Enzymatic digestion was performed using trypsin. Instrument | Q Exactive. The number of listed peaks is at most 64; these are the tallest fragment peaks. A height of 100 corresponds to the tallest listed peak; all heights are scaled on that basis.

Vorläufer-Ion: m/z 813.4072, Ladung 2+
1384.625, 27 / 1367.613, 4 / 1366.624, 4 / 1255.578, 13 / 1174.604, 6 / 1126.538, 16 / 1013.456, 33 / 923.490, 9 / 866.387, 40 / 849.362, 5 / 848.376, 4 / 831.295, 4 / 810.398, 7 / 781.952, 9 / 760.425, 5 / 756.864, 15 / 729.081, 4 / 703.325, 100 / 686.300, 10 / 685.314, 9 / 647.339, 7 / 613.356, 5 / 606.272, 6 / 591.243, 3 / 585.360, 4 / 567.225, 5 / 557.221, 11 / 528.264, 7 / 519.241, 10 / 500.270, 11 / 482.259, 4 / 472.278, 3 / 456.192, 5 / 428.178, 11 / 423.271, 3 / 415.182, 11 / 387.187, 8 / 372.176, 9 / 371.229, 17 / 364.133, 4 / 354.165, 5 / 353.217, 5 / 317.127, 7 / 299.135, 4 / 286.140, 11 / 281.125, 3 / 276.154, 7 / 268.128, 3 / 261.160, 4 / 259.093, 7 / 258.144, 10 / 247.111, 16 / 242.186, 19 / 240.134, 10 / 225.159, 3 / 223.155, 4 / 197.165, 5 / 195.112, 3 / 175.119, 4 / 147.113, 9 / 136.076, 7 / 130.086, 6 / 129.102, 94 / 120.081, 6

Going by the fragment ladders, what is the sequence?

For precursor m/z 813.4072 and charge 2+: neutral mass 1624.800 Da.

Reading the y ions from the C-terminus, with water plus a proton (19.018) as the start:
y1 147.113: +128.095 = K
y2 276.154: +129.041 = E
y4 519.241: +243.087 = maybe D + Q, or E + N, or G + W; order not shown
y5 606.272: +87.031 = S
y6 703.325: +97.053 = P
y7 866.387: +163.062 = Y
y8 1013.456: +147.069 = F
y9 1126.538: +113.082 = L/I
y10 1255.578: +129.040 = E
y11 1384.625: +129.047 = E
From the last y ion to the whole peptide (MH+): 241.18 = maybe K + L/I; order not shown

b series, N-terminal residue first, counted from a proton (1.007):
b2 242.186: +241.179 = maybe K + L/I; order not shown
b3 371.229: +129.043 = E
b4 500.270: +129.041 = E
b5 613.356: +113.086 = L/I
b6 760.425: +147.069 = F
b7 923.490: +163.065 = Y

These singly charged ions give only part of the sequence: <241.179>EELFYPS<243.087>EK. Leu and Ile weigh the same, so both are written L.

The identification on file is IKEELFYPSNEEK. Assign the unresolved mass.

Gap 241.179 -> IK (241.179)
Gap 243.087 -> NE (243.086)
Peptide mass: 1624.798 Da (calculated).

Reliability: very high
Ions assigned: 120.081 is imm F; 129.102 is y1-H2O; 130.086 is y1-NH3; 136.076 is imm Y; 147.113 is y1; 225.159 is b2-NH3; 242.186 is b2; 258.144 is y2-H2O; 259.093 is int(EE); 261.160 is int(LF); 276.154 is y2; 281.125 is int(PSN-H2O); 299.135 is int(PSN); 353.217 is b3-H2O; 354.165 is int(EEL-H2O); 371.229 is b3; 372.176 is int(EEL); 387.187 is y3-H2O; 428.178 is int(PSNE); 472.278 is a4; 482.259 is b4-H2O; 500.270 is b4; 519.241 is y4; 557.221 is int(PSNEE); 585.360 is a5; 606.272 is y5; 613.356 is b5; 685.314 is y6-H2O; 686.300 is y6-NH3; 703.325 is y6; 756.864 is y12 2+; 760.425 is b6; 848.376 is y7-H2O; 849.362 is y7-NH3; 866.387 is y7; 923.490 is b7; 1013.456 is y8; 1126.538 is y9; 1255.578 is y10; 1366.624 is y11-H2O; 1384.625 is y11